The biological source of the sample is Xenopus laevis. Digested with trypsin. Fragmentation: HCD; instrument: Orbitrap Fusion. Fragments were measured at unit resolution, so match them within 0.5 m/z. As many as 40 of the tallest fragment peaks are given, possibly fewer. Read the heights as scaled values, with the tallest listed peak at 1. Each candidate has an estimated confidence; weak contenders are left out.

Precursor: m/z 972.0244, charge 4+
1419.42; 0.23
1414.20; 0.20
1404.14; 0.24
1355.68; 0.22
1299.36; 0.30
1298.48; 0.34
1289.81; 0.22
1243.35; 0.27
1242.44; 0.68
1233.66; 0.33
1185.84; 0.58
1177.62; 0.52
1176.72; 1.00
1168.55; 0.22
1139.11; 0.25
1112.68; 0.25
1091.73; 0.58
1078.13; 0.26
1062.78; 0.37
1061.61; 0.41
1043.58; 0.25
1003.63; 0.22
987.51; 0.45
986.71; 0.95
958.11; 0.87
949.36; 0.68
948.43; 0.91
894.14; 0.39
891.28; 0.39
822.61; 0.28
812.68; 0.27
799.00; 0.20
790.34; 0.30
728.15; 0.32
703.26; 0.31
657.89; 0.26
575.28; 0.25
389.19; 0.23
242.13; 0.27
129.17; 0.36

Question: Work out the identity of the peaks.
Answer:
389.19  y3 +ITR
575.28  y5 +GE
703.26  y6 +Q
790.34  y7 +S
891.28  y8 +T
948.43  y9 +G
1061.61  y10 +L
1176.72  y11 +D
1078.13  y29^3
242.13  b2 +LQ
812.68  b14^2
894.14  b15^2 +Y
986.71  b17^2 +QG
1091.73  b19^2 +PI
728.15  b19^3
1185.84  b21^2 +ST
1242.44  b22^2 +L
1298.48  b23^2 +L
822.61  b22-H2O^3
1043.58  b9-NH3 or y10-H2O
1289.81  y12 or b23-H2O^2
1355.68  b24^2 or y25-H2O^2
949.36  y9 isotope
1177.62  y11 isotope

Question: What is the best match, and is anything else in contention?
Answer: LQLLSVLRHPSSYEYQGPISTLLLDLGTSQGEITR
Certainty: firm